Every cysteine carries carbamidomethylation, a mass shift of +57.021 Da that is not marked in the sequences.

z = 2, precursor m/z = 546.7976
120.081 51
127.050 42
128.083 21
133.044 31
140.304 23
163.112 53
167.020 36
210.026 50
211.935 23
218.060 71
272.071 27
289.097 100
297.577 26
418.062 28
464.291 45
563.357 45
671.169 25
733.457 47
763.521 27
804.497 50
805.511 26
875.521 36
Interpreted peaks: 464.291 = y(4), 563.357 = y(5) +V, 733.457 = y(7) +AV, 804.497 = y(8) +A, 875.521 = y(9) +A, 218.060 = b(2) +CG, 289.097 = b(3) +A, 133.044 = a(1), 120.081 = immonium F
Peptide candidates: {"CGAAAVVGFLK": "99%"}
Modifications: only the fixed ones
Monoisotopic mass: 1091.5798 Da
Precursor mass error: +0.8 ppm
Backbone bonds with an ion: 5 of 10
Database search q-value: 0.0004
Precursor neutral mass: 1091.581 Da

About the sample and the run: The sample was digested using trypsin. Recorded with HCD fragmentation (instrument: Q Exactive).